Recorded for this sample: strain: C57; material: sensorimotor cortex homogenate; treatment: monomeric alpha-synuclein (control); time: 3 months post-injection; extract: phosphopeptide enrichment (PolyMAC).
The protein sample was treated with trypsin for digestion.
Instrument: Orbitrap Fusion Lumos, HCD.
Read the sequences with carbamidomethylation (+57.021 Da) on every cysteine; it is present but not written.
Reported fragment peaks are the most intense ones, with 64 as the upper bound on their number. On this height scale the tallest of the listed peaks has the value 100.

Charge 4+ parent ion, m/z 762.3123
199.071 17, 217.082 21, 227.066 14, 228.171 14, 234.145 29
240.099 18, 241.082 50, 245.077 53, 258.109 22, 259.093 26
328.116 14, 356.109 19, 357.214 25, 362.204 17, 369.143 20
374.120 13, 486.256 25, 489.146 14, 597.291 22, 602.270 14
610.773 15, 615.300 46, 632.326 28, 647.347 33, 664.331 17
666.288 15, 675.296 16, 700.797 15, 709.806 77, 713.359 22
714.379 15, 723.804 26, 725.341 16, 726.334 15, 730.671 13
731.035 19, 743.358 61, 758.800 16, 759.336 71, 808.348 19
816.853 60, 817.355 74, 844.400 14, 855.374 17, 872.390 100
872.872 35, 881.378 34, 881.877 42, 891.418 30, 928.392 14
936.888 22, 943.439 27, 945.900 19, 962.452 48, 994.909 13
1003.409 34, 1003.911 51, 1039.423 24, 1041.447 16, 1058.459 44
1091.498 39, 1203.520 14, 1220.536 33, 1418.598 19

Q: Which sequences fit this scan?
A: KVEEEQEADEEDVS(ph)EEEAEDREGASK (0.99)

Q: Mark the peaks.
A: {"217.082": "int(DE-CO)", "227.066": "int(DE-H2O)", "228.171": "b2", "234.145": "y2", "240.099": "int(EQ-H2O)", "241.082": "int(EE-H2O)", "245.077": "int(DE)", "258.109": "int(EQ)", "259.093": "int(EE)", "356.109": "int(DEE-H2O)", "357.214": "b3", "362.204": "y4", "374.120": "int(DEE)", "486.256": "b4", "489.146": "int(DEED)", "597.291": "b5-H2O", "610.773": "y11 2+", "615.300": "b5", "647.347": "y6", "666.288": "y12-H2O 2+", "675.296": "y12 2+", "709.806": "y13-H3PO4 2+", "725.341": "b6-H2O", "726.334": "b6-NH3", "743.358": "b6", "758.800": "y13 2+", "759.336": "y14-H3PO4 2+", "816.853": "y15-H3PO4 2+", "817.355": "y15-H3PO4 2+ isotope", "855.374": "b7-NH3", "881.378": "y16-H3PO4 2+", "881.877": "y16-H3PO4 2+ isotope", "891.418": "y8", "943.439": "b8", "945.900": "y17-H3PO4 2+", "962.452": "y9", "1003.409": "y18-H3PO4 2+", "1003.911": "y18-H3PO4 2+ isotope", "1041.447": "b9-NH3", "1058.459": "b9", "1091.498": "y10", "1203.520": "y11-NH3", "1220.536": "y11", "1418.598": "y13-H3PO4"}

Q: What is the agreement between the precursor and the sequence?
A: Calculated m/z: 762.3097; error: +3.5 ppm.

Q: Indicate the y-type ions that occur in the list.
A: y2, y4, y6, y8, y9, y10, y11, y12 and y13.